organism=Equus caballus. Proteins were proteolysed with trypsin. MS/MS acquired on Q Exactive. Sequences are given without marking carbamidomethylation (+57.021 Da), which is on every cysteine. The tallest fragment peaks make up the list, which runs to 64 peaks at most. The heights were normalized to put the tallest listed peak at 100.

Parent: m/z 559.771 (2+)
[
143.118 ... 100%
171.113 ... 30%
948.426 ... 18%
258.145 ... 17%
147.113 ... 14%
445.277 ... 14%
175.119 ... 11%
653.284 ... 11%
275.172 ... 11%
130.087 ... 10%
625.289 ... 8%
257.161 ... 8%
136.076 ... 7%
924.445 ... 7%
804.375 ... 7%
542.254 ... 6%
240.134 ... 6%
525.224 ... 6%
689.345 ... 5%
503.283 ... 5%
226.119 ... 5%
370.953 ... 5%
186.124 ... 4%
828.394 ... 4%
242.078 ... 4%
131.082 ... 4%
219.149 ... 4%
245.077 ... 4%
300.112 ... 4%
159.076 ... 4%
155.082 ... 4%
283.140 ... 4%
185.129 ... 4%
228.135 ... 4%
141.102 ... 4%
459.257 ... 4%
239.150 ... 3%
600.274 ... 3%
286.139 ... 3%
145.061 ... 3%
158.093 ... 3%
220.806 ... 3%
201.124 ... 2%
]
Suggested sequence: GLGSDEDGLQK
Confidence: 99%
Modifications: none | Share of listed intensity explained: 63% | Bonds covered: 7 of 10 | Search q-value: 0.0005 | From protein: E3 ubiquitin-protein ligase TRIM47 (TRIM47, F6YJP4) | Protein positions: 382-392 | Taxon: Equus caballus | Precursor neutral mass: 1117.527 Da
Fragment annotation: 130.087 (y1-NH3+); 143.118 (a2+); 145.061 (internal GS); 147.113 (y1+); 171.113 (b2+); 228.135 (b3+); 245.077 (internal DE); 257.161 (y2-H2O+); 258.145 (y2-NH3+); 275.172 (y2+); 286.139 (internal DGL); 445.277 (y4+); 689.345 (y6+); 804.375 (y7+); 948.426 (y9+)